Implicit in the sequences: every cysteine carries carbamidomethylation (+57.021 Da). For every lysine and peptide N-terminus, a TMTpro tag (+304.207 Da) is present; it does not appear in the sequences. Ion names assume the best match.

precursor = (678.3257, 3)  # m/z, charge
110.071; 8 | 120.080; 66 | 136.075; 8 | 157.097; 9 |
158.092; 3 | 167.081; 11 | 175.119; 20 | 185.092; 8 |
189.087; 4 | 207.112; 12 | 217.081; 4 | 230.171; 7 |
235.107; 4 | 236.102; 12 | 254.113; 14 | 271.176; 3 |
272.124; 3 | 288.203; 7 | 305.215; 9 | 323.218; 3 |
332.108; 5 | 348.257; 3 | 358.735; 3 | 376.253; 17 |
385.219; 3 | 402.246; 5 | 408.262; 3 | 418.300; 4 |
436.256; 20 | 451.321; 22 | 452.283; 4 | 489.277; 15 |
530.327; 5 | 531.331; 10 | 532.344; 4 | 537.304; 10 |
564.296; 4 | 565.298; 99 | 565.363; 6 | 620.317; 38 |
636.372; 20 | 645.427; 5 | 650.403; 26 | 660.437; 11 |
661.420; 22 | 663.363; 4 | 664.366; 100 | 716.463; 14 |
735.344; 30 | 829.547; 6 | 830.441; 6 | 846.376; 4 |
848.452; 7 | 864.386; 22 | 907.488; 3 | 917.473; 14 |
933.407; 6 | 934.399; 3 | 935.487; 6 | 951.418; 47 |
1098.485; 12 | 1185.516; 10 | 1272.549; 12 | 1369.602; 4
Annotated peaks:
120.080  imm. F
157.097  int. PS-CO
158.092  y1-NH3
167.081  int. PS-H2O
175.119  y1
185.092  int. PS
189.087  int. SE-CO
207.112  int. SF-CO
217.081  int. SE
235.107  int. SF
254.113  int. PSS-H2O
271.176  y2-NH3
272.124  int. PSS
288.203  y2
305.215  intact tag
332.108  int. SED
385.219  y3-NH3
402.246  y3
408.262  a1
436.256  b1
489.277  y4
537.304  a2
565.298  b2
620.317  y5
636.372  a3
664.366  b3
735.344  y6
830.441  b5-H2O
846.376  y7-H2O
848.452  b5
864.386  y7
907.488  a6
917.473  b6-H2O
933.407  y8-H2O
934.399  y8-NH3
935.487  b6
951.418  y8
1098.485  y9
1185.516  y10
1272.549  y11
1369.602  y12
Top candidate: MEVPSSFSEDMSNIR - 99%
Modifications: only the fixed ones | Formula: C79[13C]7H138N20[15N]2O30S2 | Calculated monoisotopic mass: 2031.9566 Da | Precursor error: -0.7 ppm | Cleavages seen: 14 of 14 | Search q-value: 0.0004 | Protein match: Ubiquitin carboxyl-terminal hydrolase 34 (USP34, Q70CQ2) | Position in protein: 3417-3431 | Measured neutral mass: 2031.955 Da | Order taken from the database: none

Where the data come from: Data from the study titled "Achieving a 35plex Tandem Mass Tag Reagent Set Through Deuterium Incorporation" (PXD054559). The sample under study is from Homo sapiens. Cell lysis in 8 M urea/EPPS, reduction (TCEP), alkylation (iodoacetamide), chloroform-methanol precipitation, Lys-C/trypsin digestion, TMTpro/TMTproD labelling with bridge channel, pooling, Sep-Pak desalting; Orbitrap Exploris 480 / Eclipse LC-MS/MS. Recorded for this sample: material: cells. Protease: trypsin. Peptides were fragmented with HCD.